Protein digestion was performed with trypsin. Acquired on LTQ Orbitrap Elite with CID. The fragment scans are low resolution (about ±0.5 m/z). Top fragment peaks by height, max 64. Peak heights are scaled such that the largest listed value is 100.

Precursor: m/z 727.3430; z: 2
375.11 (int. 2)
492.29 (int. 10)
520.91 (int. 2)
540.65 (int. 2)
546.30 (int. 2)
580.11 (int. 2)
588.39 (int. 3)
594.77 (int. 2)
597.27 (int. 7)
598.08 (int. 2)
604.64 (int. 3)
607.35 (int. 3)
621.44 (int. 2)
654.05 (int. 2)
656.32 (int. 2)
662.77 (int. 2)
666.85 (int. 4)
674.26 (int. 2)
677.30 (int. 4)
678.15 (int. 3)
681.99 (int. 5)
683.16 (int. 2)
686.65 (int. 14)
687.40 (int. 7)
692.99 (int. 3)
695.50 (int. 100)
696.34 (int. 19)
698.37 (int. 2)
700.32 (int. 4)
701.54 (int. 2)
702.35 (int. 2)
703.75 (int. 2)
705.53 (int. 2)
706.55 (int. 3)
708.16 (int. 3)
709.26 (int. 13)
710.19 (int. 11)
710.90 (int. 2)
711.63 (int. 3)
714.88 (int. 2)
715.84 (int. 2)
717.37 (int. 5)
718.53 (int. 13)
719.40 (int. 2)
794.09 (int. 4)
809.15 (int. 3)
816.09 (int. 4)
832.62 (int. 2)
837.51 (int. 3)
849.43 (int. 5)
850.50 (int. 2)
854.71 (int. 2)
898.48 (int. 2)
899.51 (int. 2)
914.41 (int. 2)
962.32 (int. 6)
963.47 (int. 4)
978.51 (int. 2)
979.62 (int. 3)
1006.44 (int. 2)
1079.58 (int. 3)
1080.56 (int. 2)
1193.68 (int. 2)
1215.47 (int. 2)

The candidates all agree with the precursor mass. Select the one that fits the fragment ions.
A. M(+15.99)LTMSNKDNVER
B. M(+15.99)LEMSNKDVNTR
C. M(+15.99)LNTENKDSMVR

Answer: C

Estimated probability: 99%
Annotated peaks: {"375.11": "b3", "492.29": "y4", "597.27": "y10²⁺", "607.35": "y5", "717.37": "y6-H2O", "718.53": "parent-H2O²⁺", "849.43": "y7", "850.50": "y7 isotope", "962.32": "b8", "963.47": "b8 isotope", "978.51": "y8", "1079.58": "y9", "1080.56": "y9 isotope", "1193.68": "y10"}